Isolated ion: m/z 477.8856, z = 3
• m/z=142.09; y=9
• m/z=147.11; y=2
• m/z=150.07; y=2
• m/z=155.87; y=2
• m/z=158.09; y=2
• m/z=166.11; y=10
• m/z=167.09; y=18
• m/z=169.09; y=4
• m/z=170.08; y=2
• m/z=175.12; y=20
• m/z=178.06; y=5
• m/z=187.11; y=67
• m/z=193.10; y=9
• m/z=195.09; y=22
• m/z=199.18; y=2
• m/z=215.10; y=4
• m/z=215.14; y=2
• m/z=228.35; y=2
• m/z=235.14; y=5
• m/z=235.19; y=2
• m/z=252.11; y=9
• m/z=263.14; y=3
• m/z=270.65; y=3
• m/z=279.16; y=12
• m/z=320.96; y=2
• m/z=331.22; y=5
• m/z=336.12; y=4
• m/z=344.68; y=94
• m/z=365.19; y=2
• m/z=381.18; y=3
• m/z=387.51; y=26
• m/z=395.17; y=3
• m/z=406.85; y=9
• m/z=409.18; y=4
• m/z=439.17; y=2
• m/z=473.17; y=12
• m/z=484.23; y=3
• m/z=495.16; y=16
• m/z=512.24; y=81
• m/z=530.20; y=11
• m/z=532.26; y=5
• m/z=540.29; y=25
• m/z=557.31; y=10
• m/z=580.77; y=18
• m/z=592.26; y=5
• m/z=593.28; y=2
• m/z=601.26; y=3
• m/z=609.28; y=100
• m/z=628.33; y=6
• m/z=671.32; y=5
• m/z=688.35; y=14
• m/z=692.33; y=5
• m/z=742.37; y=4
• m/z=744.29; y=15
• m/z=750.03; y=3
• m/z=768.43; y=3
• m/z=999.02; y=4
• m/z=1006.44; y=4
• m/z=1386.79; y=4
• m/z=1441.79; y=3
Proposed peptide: DVGHGYDMPERR
Posterior probability: 0.99
Also possible: nothing close
PTMs: none; Formula: C59H90N20O20S; Mass error: -0.8 ppm; Bond coverage: 7 of 11; Precursor neutral mass: 1430.635 Da; Order taken from the database: D1-V2, G5-D7, P9-E10
Matched peaks:
• m/z=142.09; y=9; id=?
• m/z=147.11; y=2; id=?
• m/z=150.07; y=2; id=?
• m/z=155.87; y=2; id=?
• m/z=158.09; y=2; id=y1-17
• m/z=166.11; y=10; id=y2^2
• m/z=167.09; y=18; id=int(GH-28)
• m/z=169.09; y=4; id=?
• m/z=170.08; y=2; id=?
• m/z=175.12; y=20; id=y1
• m/z=178.06; y=5; id=?
• m/z=187.11; y=67; id=a2
• m/z=193.10; y=9; id=?
• m/z=195.09; y=22; id=int(GH)
• m/z=199.18; y=2; id=?
• m/z=215.10; y=4; id=b2
• m/z=215.14; y=2; id=?
• m/z=228.35; y=2; id=?
• m/z=235.14; y=5; id=?
• m/z=235.19; y=2; id=?
• m/z=252.11; y=9; id=int(GHG)
• m/z=263.14; y=3; id=?
• m/z=270.65; y=3; id=y4-17^2
• m/z=279.16; y=12; id=y4^2
• m/z=320.96; y=2; id=?
• m/z=331.22; y=5; id=y2
• m/z=336.12; y=4; id=int(GYD)
• m/z=344.68; y=94; id=y5^2
• m/z=365.19; y=2; id=?
• m/z=381.18; y=3; id=?
• m/z=387.51; y=26; id=y9^3
• m/z=395.17; y=3; id=?
• m/z=406.85; y=9; id=?
• m/z=409.18; y=4; id=b4
• m/z=439.17; y=2; id=?
• m/z=473.17; y=12; id=int(HGYD)
• m/z=484.23; y=3; id=?
• m/z=495.16; y=16; id=?
• m/z=512.24; y=81; id=y8^2
• m/z=530.20; y=11; id=?
• m/z=532.26; y=5; id=?
• m/z=540.29; y=25; id=y4-17
• m/z=557.31; y=10; id=y4
• m/z=580.77; y=18; id=y9^2
• m/z=592.26; y=5; id=?
• m/z=593.28; y=2; id=?
• m/z=601.26; y=3; id=?
• m/z=609.28; y=100; id=y10^2
• m/z=628.33; y=6; id=?
• m/z=671.32; y=5; id=?
• m/z=688.35; y=14; id=y5
• m/z=692.33; y=5; id=?
• m/z=742.37; y=4; id=?
• m/z=744.29; y=15; id=b7
• m/z=750.03; y=3; id=?
• m/z=768.43; y=3; id=?
• m/z=999.02; y=4; id=?
• m/z=1006.44; y=4; id=y8-17
• m/z=1386.79; y=4; id=?
• m/z=1441.79; y=3; id=?

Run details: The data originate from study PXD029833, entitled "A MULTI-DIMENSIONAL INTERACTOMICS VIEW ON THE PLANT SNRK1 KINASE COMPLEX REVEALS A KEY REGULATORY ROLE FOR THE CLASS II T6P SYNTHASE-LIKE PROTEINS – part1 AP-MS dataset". This one is from Arabidopsis thaliana. enzyme=trypsin.